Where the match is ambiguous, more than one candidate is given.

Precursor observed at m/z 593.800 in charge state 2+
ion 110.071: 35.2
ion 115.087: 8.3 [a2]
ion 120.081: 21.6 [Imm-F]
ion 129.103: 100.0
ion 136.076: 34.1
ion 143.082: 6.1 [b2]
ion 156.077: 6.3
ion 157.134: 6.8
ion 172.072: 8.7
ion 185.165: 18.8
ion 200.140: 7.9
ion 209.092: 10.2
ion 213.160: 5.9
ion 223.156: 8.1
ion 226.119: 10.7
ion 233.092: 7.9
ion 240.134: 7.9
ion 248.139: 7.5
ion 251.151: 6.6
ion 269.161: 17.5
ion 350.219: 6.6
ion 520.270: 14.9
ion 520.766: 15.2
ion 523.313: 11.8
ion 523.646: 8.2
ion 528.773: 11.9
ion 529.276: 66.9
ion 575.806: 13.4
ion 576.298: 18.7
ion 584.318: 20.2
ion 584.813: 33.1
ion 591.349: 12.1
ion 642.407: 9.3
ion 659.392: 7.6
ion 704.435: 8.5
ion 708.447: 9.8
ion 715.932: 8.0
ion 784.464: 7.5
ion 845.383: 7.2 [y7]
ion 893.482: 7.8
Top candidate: AAAKMFSKAFD
Est. probability: 0.60

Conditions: The study's record names Escherichia coli and Homo sapiens. The study asks whether proteasome-derived peptides act as antimicrobial defense peptides and how proteasome composition changes during bacterial infection. A549 lung epithelial cells were infected with Salmonella enterica for 1 or 4 hours in triplicate and analysed by whole-cell shotgun proteomics, peptidomics of proteasome-derived peptides (MAPP) and proteasome pull-down proteomics. The experiment did not involve protease digestion of the sample. Instrument and fragmentation method: Orbitrap Exploris 480, HCD.